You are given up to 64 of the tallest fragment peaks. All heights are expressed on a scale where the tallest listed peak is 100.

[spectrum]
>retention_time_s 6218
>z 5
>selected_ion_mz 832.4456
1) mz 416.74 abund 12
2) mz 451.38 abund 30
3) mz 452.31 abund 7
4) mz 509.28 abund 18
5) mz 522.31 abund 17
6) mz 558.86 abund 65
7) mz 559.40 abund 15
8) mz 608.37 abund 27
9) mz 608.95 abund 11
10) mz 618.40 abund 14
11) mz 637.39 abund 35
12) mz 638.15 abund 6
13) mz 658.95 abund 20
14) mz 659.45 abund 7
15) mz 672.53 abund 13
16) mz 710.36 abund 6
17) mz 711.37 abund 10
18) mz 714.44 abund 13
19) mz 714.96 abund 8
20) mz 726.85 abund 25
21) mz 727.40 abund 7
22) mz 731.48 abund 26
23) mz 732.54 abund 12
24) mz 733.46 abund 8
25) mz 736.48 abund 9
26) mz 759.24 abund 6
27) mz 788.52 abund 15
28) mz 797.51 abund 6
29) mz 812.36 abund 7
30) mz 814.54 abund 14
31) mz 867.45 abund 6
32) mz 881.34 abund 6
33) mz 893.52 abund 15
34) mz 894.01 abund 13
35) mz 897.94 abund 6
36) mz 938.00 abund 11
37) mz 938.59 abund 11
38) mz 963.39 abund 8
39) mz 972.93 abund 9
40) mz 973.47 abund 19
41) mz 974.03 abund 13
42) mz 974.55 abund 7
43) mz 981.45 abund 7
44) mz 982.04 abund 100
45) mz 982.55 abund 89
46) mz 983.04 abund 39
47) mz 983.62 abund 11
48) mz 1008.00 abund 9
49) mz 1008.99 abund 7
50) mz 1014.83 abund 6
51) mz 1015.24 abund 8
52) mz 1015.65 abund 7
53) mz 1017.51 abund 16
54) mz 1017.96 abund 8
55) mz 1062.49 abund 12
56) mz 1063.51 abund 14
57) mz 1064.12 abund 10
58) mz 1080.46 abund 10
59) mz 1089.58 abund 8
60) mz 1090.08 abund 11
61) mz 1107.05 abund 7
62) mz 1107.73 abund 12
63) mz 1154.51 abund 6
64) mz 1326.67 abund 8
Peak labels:
451.38: y1 +K[TMTpro]
522.31: y2 +A
637.39: y3 +D
736.48: y4 +V
897.94: y14^2
982.04: y16^2 +PA
1063.51: y17^2 +Y
1107.05: y18^2 +S
618.40: b3 +[TMTpro]-VVD
731.48: b4 +I
558.86: b8^2
973.47: b17^2
814.54: b5-18
1008.00: b18-18^2
1089.58: b19-18^2
1017.51: b7 or b18^2
452.31: y1 13C
732.54: b4 13C
Possible peptides: {"[TMTpro]-VVDITGQVVTEDATAAASYPAPVITDIYGEAVDAK[TMTpro]": "90%"}
Modified residues: a TMTpro tag on the N-terminus and a TMTpro tag on K35
Molecular formula: C173[13C]14H299N39[15N]4O62
Calculated monoisotopic mass: 4157.1917 Da
Mass error: -0.0 ppm
Explained intensity: 41%
Bond coverage: 11 of 34
Source protein: Uncharacterized protein (KY5_6405c, A0A291QIZ3)
Protein positions: 143-177

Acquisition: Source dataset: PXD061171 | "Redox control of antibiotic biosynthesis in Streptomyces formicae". Sampled organism(s): Streptomyces formicae. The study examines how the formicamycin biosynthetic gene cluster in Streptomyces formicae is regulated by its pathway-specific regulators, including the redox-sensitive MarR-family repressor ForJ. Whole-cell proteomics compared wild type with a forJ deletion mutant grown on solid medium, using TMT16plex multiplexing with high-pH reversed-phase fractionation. Experimental condition: material: whole-cell biomass; medium: SFM agar; time: 5 days growth. Digestion of the proteins employed trypsin. MS2 spectra: CID, acquired on Orbitrap Eclipse. Fragment masses are of low resolution, good to about 0.5 m/z.